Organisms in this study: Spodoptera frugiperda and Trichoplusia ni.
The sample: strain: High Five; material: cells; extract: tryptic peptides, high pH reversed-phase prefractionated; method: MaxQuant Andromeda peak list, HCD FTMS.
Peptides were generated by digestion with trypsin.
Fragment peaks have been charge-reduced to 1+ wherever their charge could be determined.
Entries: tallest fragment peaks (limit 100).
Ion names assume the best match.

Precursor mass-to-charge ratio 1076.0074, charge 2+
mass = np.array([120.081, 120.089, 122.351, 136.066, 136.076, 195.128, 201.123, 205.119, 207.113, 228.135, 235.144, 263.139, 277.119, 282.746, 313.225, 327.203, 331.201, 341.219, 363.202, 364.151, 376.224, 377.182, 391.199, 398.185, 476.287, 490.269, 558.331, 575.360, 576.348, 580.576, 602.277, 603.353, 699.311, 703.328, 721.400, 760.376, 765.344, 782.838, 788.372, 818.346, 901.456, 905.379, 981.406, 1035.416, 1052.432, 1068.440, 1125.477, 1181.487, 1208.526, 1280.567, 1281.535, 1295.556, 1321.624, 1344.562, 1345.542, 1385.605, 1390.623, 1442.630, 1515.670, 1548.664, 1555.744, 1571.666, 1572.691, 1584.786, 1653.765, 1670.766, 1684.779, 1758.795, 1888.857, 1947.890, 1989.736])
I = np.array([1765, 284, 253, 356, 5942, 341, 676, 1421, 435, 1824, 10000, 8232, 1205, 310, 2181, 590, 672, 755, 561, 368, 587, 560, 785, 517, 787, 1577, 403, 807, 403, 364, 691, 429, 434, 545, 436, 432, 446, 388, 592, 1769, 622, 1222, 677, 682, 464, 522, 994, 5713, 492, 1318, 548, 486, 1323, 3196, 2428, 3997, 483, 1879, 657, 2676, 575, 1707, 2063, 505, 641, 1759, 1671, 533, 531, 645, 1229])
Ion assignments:
ion	m/z
Imm-F	120.081
Imm-Y	136.076
y2	205.119
internal LGG	228.135
a2	235.144
b2	263.139
internal FE	277.119
internal VLGG	327.203
internal LGGI	341.219
internal FTD	364.151
b3	376.224
internal GGIY	391.199
internal PYH	398.185
b5	490.269
a6	575.360
internal PYHGF	602.277
b6	603.353
y10	1125.477
y12	1385.605
y13	1548.664
b15	1670.766
y17	1888.857
Top candidate: YVLGGIYPYHGFTDSFEVS
Match confidence: fairly confident
Mods: none
Calculated mass: 2149.9997 Da
Mass error: +0.3 ppm
Share of listed intensity explained: 51%
Cleavages seen: 8 of 18
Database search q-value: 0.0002
Order taken from the database: Y1-V2, P8-Y9, H10-S15, F16-E17, V18-S19